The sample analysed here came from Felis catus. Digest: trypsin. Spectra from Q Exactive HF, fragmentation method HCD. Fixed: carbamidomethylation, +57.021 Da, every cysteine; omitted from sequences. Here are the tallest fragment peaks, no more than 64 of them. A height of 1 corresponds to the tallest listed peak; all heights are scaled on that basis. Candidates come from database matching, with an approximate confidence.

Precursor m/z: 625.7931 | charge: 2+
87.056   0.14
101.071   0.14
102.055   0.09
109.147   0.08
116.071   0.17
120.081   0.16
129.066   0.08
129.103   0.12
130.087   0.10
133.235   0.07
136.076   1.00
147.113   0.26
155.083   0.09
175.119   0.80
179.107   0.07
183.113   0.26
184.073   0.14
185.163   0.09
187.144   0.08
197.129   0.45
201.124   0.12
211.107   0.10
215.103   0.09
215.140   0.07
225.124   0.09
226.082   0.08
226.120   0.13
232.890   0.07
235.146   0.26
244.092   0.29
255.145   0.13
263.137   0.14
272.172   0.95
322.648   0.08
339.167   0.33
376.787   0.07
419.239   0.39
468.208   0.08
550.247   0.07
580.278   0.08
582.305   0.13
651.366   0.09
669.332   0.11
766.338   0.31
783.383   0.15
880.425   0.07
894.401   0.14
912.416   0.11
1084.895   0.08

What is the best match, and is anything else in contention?
1) [Gln->pyro-Glu]-QLNENSYFPR: 99%

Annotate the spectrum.
* 87.06 = immonium N
* 101.07 = immonium Q
* 102.06 = immonium E
* 120.08 = immonium F
* 136.08 = immonium Y
* 175.12 = y(1)
* 197.13 = a(2)
* 225.12 = b(2)
* 226.08 = internal NE-18
* 244.09 = internal NE
* 255.15 = y(2)-17
* 272.17 = y(2)
* 339.17 = b(3)
* 419.24 = y(3)
* 468.21 = b(4)
* 582.31 = y(4)
* 669.33 = y(5)
* 783.38 = y(6)
* 894.40 = y(7)-18
* 912.42 = y(7)

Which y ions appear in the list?
y1, y2, y3, y4, y5, y6 and y7.

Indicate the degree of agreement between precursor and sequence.
Taking 625.7937 as the calculated m/z, the error equals -0.9 ppm.

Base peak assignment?
m/z 136.076 is identified as immonium Y, representing the immonium ion of tyrosine.